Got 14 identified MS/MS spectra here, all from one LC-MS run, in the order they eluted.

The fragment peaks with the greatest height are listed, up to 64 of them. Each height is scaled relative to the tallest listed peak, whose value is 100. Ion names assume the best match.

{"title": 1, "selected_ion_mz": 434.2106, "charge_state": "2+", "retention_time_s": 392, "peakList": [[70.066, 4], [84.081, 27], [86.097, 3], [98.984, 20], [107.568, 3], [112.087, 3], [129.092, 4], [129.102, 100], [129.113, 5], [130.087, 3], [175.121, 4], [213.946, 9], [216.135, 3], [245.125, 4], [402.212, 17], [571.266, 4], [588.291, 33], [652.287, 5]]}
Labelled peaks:
175.121 y1
652.287 y5
216.135 b2
402.212 b3
245.125 y2-NH3
588.291 y5-CH4SO
84.081 imm(K-NH3)
112.087 imm(R-NH3)
129.113 imm(R)
Peptide candidates:
1. SKWGM[Oxidation]SR [fairly confident]
PTMs: oxidation on M5 | Elemental formula: C36H58N12O11S | Backbone bonds with an ion: 3 of 6 | Order not shown by the fragments: S1-K2, G4-S6

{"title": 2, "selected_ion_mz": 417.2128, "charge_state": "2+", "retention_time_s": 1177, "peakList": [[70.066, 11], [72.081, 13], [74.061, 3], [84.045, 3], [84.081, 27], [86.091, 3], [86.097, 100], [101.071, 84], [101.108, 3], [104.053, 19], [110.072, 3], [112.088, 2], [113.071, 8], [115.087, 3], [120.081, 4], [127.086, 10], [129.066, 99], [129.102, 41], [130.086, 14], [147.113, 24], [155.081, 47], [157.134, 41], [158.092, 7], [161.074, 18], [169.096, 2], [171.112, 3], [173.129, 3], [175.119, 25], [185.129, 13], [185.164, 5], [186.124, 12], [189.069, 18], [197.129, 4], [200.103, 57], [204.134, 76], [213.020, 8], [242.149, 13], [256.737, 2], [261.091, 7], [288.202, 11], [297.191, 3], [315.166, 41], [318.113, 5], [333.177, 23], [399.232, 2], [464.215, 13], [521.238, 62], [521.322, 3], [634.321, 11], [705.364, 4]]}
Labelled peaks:
147.113 y1
204.134 y2
333.177 y3
464.215 y4
521.238 y5
634.321 y6
705.364 y7
129.066 b2
200.103 b3
129.102 y1-H2O
130.086 y1-NH3
186.124 y2-H2O
315.166 y3-H2O
101.071 a2
157.134 int AL-CO
161.074 int GM-CO
171.112 int LG
185.129 int AL
189.069 int GM
242.149 int ALG
261.091 int ME
318.113 int GME
84.045 imm(E-H2O)
84.081 imm(K-NH3)
86.097 imm(L/I)
101.108 imm(K)
104.053 imm(M)
Peptide candidates:
1. GAALGMEGK [confident]
PTMs: none | Elemental formula: C34H60N10O12S | Backbone bonds with an ion: 7 of 8 | Order not shown by the fragments: G1-A2

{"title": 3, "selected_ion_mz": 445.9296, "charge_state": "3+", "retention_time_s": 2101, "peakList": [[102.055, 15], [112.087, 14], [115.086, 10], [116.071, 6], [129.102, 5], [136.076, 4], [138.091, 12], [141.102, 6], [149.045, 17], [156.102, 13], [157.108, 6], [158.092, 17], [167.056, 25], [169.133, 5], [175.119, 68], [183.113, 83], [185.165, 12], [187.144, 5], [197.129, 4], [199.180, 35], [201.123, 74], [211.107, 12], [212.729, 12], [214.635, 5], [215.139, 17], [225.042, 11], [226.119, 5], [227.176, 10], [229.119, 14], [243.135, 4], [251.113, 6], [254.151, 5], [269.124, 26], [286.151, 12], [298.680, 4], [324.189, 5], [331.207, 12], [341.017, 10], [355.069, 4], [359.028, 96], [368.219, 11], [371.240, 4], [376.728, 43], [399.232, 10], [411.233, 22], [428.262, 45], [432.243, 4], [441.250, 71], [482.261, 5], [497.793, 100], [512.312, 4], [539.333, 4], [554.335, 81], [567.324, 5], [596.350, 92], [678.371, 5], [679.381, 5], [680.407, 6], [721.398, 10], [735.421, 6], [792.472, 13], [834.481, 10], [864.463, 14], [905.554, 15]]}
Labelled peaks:
175.119 y1
331.207 y3
428.262 y4
214.635 y4++
596.350 y6
298.680 y6++
376.728 y7++
441.250 y8++
497.793 y9++
554.335 y10++
229.119 b2
157.108 y1-H2O
158.092 y1-NH3
411.233 y4-NH3
735.421 y7-NH3
368.219 y7-NH3++
864.463 y8-NH3
432.243 y8-H2O++
211.107 b2-H2O
324.189 b3-H2O
102.055 a1
201.123 a2
199.180 int LL-CO
215.139 int LE-CO
226.119 int APG
227.176 int LL
243.135 int LE
254.151 int PGV
286.151 int ER
399.232 int LER
112.087 imm(R-NH3)
Peptide candidates:
1. EVLLERPAPGVR [confident]
PTMs: none | Elemental formula: C59H102N18O17 | Backbone bonds with an ion: 8 of 11 | Order not shown by the fragments: E1-V2, P7-A8, G10-V11

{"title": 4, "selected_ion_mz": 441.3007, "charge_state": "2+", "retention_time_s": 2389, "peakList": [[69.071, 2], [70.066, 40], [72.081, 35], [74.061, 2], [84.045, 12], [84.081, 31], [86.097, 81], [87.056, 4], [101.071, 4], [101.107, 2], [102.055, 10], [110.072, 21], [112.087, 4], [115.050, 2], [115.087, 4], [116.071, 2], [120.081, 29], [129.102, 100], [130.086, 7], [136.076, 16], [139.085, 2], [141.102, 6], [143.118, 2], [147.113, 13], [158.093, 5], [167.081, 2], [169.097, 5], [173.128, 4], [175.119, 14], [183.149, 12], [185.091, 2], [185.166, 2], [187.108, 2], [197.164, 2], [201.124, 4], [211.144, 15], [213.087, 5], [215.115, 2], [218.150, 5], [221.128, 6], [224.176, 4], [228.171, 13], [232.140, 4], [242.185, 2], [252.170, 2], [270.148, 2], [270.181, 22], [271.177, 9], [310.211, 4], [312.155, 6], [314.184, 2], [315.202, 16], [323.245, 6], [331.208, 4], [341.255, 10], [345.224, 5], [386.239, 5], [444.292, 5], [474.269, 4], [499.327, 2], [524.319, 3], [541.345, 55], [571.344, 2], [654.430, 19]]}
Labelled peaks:
175.119 y1
232.140 y2
331.208 y3
444.292 y4
541.345 y5
271.177 y5++
654.430 y6
228.171 b2
341.255 b3
158.093 y1-NH3
215.115 y2-NH3
314.184 y3-NH3
524.319 y5-NH3
211.144 b2-NH3
323.245 b3-H2O
242.185 int KL
270.181 int LVG
310.211 int PLV
70.066 imm(P)
72.081 imm(V)
84.081 imm(K-NH3)
86.097 imm(L/I)
101.107 imm(K)
112.087 imm(R-NH3)
Peptide candidates:
1. VKLPLVGR [confident]
PTMs: none | Elemental formula: C41H76N12O9 | Backbone bonds with an ion: 6 of 7 | Order not shown by the fragments: V1-K2

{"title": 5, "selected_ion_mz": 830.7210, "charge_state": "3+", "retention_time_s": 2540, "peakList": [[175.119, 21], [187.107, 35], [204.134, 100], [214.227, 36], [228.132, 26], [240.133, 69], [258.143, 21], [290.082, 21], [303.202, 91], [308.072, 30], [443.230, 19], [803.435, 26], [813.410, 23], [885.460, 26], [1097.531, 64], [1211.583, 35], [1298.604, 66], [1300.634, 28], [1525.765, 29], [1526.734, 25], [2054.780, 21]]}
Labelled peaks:
204.134 y2
303.202 y3
885.460 y8
443.230 y8++
1097.531 y10
1211.583 y11
1298.604 y12
1525.765 y15
187.107 b2
258.143 b3
240.133 b3-H2O
228.132 int VGA
290.082 int EC[Carbamidomethyl]
308.072 int C[Carbamidomethyl]M[Oxidation]
Peptide candidates:
1. VSAEC[Carbamidomethyl]M[Oxidation]ATVGAVSNPDHMNTVVGK [fairly confident]
PTMs: carbamidomethylation on C5 and oxidation on M6 | Elemental formula: C101H168N30O37S3 | Backbone bonds with an ion: 9 of 23 | Order not shown by the fragments: V1-S2, E4-V9, G10-V12, P15-D16, H17-V21, G23-K24

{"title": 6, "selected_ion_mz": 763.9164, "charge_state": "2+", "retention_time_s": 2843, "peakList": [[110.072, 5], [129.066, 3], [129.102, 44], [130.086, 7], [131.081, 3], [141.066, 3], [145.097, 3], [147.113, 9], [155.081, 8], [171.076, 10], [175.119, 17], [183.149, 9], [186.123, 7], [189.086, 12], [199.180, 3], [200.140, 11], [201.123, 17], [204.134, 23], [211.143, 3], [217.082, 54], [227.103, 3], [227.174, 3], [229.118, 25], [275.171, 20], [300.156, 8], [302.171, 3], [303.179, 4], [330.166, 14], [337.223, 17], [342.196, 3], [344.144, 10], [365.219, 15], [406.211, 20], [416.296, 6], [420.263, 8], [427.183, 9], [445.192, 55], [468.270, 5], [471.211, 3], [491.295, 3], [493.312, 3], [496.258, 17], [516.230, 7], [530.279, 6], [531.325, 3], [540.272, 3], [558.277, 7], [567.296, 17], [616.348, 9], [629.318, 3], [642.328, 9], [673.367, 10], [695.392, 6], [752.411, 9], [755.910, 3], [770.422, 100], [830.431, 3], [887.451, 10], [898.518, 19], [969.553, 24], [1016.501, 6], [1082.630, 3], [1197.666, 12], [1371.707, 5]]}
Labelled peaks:
147.113 y1
204.134 y2
275.171 y3
406.211 y4
616.348 y6
673.367 y7
770.422 y8
898.518 y9
969.553 y10
1082.630 y11
1197.666 y12
217.082 b2
330.166 b3
445.192 b4
558.277 b5
629.318 b6
129.102 y1-H2O
130.086 y1-NH3
186.123 y2-H2O
427.183 b4-H2O
496.258 b10-NH3++
189.086 a2
302.171 a3
530.279 a5
129.066 int AG
155.081 int PG
183.149 int PI-CO
200.140 int AK
201.123 int DI-CO
211.143 int PI
229.118 int DI
300.156 int DIA
344.144 int DID
365.219 int PGPI
567.296 int PGPIMA
Peptide candidates:
1. TDIDIAKPGPIMAGK [confident]
PTMs: none | Elemental formula: C67H115N17O21S | Backbone bonds with an ion: 12 of 14 | Order not shown by the fragments: T1-D2, P10-I11

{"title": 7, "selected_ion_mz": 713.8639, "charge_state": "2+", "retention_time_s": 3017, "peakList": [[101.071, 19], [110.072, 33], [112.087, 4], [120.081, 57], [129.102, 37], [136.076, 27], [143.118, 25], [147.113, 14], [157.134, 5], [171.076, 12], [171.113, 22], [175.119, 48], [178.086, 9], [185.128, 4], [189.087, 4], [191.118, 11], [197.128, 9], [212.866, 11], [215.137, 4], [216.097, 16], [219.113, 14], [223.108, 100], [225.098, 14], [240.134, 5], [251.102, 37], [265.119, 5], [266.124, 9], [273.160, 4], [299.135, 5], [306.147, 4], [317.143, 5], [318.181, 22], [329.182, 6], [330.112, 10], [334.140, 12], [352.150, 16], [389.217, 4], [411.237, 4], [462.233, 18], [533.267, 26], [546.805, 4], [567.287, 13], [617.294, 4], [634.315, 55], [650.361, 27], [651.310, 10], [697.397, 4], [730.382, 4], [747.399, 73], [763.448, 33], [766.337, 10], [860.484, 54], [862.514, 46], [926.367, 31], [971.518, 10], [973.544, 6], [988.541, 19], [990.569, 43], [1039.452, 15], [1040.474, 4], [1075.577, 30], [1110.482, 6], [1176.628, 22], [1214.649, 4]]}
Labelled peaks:
175.119 y1
462.233 y4
533.267 y5
634.315 y6
747.399 y7
860.484 y8
988.541 y9
1075.577 y10
1176.628 y11
251.102 b2
352.150 b3
617.294 y6-NH3
971.518 y9-NH3
334.140 b3-H2O
223.108 a2
171.076 int TS-H2O
189.087 int TS
197.128 int LT-H2O
215.137 int LT
216.097 int SQ
265.119 int YT
299.135 int TSQ-H2O
317.143 int TSQ
329.182 int SQL
101.071 imm(Q)
112.087 imm(R-NH3)
136.076 imm(Y)
Peptide candidates:
1. SYTSQLLTAGTER [confident]
PTMs: none | Elemental formula: C60H99N17O23 | Backbone bonds with an ion: 9 of 12 | Order not shown by the fragments: S1-Y2, G10-E12

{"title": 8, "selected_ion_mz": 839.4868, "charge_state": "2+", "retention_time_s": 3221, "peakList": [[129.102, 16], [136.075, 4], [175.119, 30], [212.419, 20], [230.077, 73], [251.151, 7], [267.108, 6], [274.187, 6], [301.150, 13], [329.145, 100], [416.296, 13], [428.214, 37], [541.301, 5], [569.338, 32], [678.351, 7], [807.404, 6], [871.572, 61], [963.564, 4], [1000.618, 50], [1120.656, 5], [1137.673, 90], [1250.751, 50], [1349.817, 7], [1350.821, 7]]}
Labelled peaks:
175.119 y1
416.296 y3
871.572 y8
1000.618 y9
1137.673 y10
569.338 y10++
1250.751 y11
1349.817 y12
230.077 b2
329.145 b3
428.214 b4
541.301 b5
678.351 b6
807.404 b7
1120.656 y10-NH3
301.150 a3
251.151 int IH
267.108 int HE
1350.821 y12 iso1
Peptide candidates:
1. DNVVIHEGTLAILKR [confident]
PTMs: none | Elemental formula: C74H128N22O22 | Backbone bonds with an ion: 8 of 14 | Order not shown by the fragments: D1-N2, G8-I12, L13-K14

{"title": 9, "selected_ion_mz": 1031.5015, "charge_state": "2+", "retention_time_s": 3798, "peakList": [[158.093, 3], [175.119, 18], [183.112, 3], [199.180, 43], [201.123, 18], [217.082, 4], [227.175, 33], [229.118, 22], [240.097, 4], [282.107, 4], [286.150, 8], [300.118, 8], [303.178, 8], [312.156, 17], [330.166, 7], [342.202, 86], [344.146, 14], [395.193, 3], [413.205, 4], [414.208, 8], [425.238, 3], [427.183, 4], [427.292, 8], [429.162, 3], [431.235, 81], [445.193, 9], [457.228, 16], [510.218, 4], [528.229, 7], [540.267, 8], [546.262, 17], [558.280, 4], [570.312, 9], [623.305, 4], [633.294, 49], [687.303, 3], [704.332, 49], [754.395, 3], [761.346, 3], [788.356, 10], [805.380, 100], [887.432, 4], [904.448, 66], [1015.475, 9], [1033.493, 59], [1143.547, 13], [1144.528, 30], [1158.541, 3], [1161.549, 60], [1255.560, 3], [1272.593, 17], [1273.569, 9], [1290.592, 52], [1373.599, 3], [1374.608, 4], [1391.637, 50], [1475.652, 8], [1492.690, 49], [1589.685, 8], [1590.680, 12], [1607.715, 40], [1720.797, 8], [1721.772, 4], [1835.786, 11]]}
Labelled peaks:
175.119 y1
303.178 y2
431.235 y3
546.262 y4
633.294 y5
704.332 y6
805.380 y7
904.448 y8
1033.493 y9
1161.549 y10
1290.592 y11
1391.637 y12
1492.690 y13
1607.715 y14
1720.797 y15
227.175 b2
342.202 b3
570.312 b5
158.093 y1-NH3
286.150 y2-NH3
414.208 y3-NH3
687.303 y6-NH3
788.356 y7-NH3
1015.475 y9-H2O
1143.547 y10-H2O
1144.528 y10-NH3
1273.569 y11-NH3
1374.608 y12-NH3
1475.652 y13-NH3
1590.680 y14-NH3
754.395 b7-H2O
199.180 a2
183.112 int VT-H2O
201.123 int VT
217.082 int DT
229.118 int LD
312.156 int LDT-H2O
330.166 int LDT
344.146 int DLD
445.193 int DLDT
457.228 int LDLD
Peptide candidates:
1. ILDLDTTEQEVTASDQQR [confident]
PTMs: none | Elemental formula: C84H140N24O36 | Backbone bonds with an ion: 16 of 17 | Order not shown by the fragments: none

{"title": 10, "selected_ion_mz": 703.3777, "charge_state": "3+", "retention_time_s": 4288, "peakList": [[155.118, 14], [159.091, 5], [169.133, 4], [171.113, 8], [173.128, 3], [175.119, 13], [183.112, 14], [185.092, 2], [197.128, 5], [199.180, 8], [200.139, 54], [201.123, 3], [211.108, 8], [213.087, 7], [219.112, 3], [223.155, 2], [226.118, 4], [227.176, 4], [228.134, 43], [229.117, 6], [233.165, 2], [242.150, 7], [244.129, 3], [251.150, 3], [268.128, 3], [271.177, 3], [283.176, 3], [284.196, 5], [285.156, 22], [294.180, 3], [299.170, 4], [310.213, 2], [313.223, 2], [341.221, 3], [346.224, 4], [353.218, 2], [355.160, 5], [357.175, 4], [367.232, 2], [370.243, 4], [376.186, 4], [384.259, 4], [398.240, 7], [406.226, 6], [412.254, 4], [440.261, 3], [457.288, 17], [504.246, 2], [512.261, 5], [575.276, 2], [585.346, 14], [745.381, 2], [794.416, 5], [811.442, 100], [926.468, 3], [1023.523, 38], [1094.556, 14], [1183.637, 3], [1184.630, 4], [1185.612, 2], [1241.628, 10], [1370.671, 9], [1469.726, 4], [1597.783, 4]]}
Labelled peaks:
175.119 y1
457.288 y4
585.346 y5
1094.556 y10
1241.628 y11
1370.671 y12
1469.726 y13
1597.783 y15
228.134 b2
285.156 b3
398.240 b4
440.261 y4-NH3
211.108 b2-NH3
268.128 b3-NH3
200.139 a2
370.243 a4
171.113 int IG
185.092 int PD-CO
199.180 int LI-CO
201.123 int VE-CO
213.087 int PD
226.118 int QP
227.176 int LI
229.117 int VE
242.150 int IGA
283.176 int PGK
284.196 int IGL
341.221 int GLIG
357.175 int GAVE
376.186 int VEF
Peptide candidates:
1. NIGLIGAVEFEPDPAQPGKR [confident]
PTMs: none | Elemental formula: C94H150N26O29 | Backbone bonds with an ion: 11 of 19 | Order not shown by the fragments: N1-I2, G6-A7, E11-A15, P17-K19

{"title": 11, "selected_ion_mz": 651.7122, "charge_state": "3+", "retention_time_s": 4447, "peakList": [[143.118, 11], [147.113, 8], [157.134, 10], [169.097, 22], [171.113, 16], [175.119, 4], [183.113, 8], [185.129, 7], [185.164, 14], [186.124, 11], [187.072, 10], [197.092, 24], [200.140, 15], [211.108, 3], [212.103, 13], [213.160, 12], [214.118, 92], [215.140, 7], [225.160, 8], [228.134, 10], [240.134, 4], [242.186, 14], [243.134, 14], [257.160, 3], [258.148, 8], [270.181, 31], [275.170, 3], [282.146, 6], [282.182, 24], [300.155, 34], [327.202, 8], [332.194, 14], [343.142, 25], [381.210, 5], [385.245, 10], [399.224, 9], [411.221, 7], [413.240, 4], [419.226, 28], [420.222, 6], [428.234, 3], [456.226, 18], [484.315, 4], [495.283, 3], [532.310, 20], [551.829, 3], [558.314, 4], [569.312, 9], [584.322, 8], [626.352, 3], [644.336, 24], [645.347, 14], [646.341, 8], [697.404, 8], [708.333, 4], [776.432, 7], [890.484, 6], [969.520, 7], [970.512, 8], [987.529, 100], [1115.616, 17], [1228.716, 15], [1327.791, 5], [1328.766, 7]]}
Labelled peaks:
147.113 y1
275.170 y2
332.194 y3
776.432 y7
890.484 y8
987.529 y9
1115.616 y10
558.314 y10++
1228.716 y11
1327.791 y12
214.118 b2
327.202 b3
626.352 b6
257.160 y2-H2O
258.148 y2-NH3
970.512 y9-NH3
197.092 b2-NH3
186.124 a2
270.181 int GIV
282.146 int LEG-H2O
300.155 int LEG
399.224 int EGIV
413.240 int LEGI
Peptide candidates:
1. VNLEGIVLKPNM[Oxidation]IIAGQK [confident]
PTMs: oxidation on M12 | Elemental formula: C87H153N23O25S | Backbone bonds with an ion: 11 of 17 | Order not shown by the fragments: V1-N2, E4-I6, M12-A15

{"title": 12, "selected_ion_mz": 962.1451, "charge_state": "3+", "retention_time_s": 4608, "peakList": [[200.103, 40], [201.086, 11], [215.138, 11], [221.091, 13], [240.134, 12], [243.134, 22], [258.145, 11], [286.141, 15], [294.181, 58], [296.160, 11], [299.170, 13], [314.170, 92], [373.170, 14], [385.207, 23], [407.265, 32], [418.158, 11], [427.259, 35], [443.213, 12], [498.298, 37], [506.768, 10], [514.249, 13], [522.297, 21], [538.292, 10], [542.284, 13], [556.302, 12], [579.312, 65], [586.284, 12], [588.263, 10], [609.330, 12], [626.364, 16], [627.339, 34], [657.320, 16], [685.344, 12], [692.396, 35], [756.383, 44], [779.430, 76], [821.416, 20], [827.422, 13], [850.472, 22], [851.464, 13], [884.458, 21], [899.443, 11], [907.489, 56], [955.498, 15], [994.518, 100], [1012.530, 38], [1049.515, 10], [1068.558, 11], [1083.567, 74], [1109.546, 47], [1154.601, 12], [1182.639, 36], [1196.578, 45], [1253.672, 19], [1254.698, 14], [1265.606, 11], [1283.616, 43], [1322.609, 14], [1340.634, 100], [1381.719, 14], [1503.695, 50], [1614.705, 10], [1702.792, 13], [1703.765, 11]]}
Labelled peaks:
294.181 y2
407.265 y3
522.297 y4
579.312 y5
692.396 y6
779.430 y7
850.472 y8
907.489 y9
994.518 y10
1109.546 y11
1196.578 y12
1283.616 y13
1340.634 y14
1503.695 y15
1702.792 y17
314.170 b3
427.259 b4
498.298 b5
627.339 b6
756.383 b7
1012.530 b9
506.768 b9++
1083.567 b10
542.284 b10++
1182.639 b11
1253.672 b12
1381.719 b13
1265.606 y13-H2O
1322.609 y14-H2O
296.160 b3-H2O
609.330 b6-H2O
200.103 int QA
201.086 int AE
215.138 int LE-CO
221.091 int YG
240.134 int EK-H2O
243.134 int LE
258.145 int EK
286.141 int LGD
299.170 int QAV
373.170 int SLGD
443.213 int ELAE
Peptide candidates:
1. ALELAEEKQAVAQYGSSDSGASLGDIFK [confident]
PTMs: none | Elemental formula: C125H198N32O46 | Backbone bonds with an ion: 23 of 27 | Order not shown by the fragments: A1-E3, K8-Q9, F27-K28

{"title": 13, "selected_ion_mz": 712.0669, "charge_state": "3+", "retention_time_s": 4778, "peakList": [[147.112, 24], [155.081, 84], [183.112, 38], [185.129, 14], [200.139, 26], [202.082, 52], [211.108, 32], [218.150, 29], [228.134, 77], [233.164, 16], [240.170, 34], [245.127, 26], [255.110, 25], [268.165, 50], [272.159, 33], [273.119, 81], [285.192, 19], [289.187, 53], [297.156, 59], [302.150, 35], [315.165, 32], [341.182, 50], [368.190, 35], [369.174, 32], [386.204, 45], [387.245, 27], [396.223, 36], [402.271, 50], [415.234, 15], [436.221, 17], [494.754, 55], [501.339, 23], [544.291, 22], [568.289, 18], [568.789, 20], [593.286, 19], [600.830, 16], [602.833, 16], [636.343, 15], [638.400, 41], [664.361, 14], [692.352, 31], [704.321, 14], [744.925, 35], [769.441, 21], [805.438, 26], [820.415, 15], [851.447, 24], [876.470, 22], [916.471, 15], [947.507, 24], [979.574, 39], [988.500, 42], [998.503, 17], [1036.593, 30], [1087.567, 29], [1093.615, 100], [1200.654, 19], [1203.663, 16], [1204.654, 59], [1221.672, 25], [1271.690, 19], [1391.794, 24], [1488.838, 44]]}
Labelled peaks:
147.112 y1
218.150 y2
289.187 y3
402.271 y4
501.339 y5
638.400 y6
769.441 y7
979.574 y9
1036.593 y10
1093.615 y11
1221.672 y12
1391.794 y14
1488.838 y15
744.925 y15++
228.134 b2
315.165 b3
386.204 b4
272.159 y3-NH3
1204.654 y12-NH3
602.833 y12-NH3++
211.108 b2-NH3
297.156 b3-H2O
368.190 b4-H2O
369.174 b4-NH3
200.139 a2
155.081 int PG
185.129 int AI
202.082 int NS
245.127 int FP
255.110 int NSA-H2O
268.165 int PGI
273.119 int NSA
302.150 int FPG
396.223 int PGIQ
415.234 int IFPG
Peptide candidates:
1. INSAIFPGIQGGPLMHVIAAK [confident]
PTMs: none | Elemental formula: C98H160N26O25S | Backbone bonds with an ion: 16 of 20 | Order not shown by the fragments: I1-N2, I5-F6, G8-I9, P13-L14

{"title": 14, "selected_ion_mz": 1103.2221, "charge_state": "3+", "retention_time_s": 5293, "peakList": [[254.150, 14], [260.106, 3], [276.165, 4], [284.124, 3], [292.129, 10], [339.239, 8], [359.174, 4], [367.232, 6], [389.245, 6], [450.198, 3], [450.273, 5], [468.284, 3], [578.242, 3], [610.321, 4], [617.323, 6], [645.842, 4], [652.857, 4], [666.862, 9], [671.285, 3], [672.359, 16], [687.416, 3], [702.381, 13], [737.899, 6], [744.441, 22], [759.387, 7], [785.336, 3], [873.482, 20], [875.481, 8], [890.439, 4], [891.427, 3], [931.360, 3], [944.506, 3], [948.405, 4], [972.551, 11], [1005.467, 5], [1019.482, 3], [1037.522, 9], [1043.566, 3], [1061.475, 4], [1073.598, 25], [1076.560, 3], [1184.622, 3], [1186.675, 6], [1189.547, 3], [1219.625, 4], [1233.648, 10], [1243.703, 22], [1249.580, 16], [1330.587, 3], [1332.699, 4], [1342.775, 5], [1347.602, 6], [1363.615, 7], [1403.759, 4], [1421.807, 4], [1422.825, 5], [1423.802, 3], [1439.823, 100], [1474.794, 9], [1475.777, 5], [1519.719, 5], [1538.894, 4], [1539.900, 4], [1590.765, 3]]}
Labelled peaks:
276.165 y2
687.416 y6
744.441 y7
873.482 y8
972.551 y9
1073.598 y10
1186.675 y11
1243.703 y12
1342.775 y13
1439.823 y14
1538.894 y15
671.285 b7
785.336 b8
1061.475 b10
1189.547 b11
1347.602 b13
1421.807 y14-H2O
931.360 b9-NH3
1330.587 b13-NH3
254.150 int PVG
260.106 int QM
292.129 int YQ
359.174 int QMV
367.232 int PVGI
450.198 int QSAY
468.284 int PVGIT
1539.900 y15 iso1
Peptide candidates:
1. GIC[Carbamidomethyl]DGPANYLQSAYQMVPVGITVEGANILTR [confident]
PTMs: carbamidomethylation on C3 | Elemental formula: C144H231N39O46S2 | Backbone bonds with an ion: 16 of 30 | Order not shown by the fragments: G1-A7, Y9-L10, S12-A13, Y14-M16, A26-L29, T30-R31

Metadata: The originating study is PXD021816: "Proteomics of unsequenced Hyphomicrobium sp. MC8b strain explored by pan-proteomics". The sample under study is from Hyphomicrobium sp. MC8b. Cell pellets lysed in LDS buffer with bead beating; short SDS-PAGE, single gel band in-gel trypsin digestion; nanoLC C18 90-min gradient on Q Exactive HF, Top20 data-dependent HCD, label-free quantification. Digestion was done with trypsin. What were the spectra measured on? Q Exactive HF.